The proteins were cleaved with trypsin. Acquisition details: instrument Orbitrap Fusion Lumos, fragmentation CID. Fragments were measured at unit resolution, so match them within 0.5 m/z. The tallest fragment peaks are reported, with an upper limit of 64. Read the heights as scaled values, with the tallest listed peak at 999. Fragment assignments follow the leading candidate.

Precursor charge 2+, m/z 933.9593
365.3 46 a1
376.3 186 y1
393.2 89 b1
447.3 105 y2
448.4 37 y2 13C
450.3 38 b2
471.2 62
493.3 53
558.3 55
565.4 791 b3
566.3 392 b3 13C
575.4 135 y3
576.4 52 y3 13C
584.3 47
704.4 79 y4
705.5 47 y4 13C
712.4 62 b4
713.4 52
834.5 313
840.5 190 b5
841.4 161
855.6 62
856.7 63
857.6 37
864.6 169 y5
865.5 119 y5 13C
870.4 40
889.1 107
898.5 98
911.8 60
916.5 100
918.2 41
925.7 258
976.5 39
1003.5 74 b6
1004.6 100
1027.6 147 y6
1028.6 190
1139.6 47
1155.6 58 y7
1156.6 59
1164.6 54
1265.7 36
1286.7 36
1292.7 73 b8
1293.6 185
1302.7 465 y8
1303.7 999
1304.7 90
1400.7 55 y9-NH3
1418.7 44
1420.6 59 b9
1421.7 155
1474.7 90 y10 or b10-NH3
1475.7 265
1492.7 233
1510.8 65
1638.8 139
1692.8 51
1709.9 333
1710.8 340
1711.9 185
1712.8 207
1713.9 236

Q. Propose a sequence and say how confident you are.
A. [+229.1629]-YGDFQYC[+57.0215]EQAK[+229.1629] (secure)

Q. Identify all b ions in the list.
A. b1, b2, b3, b4, b5, b6, b8 and b9.

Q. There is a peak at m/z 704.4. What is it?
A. At m/z 704.4 the ion is y4, which denotes the last 4 residues (EQAK), charge 1+.

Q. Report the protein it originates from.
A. E3 ubiquitin-protein ligase UBR2 (UBR2, Q8IWV8), residues 274 to 284.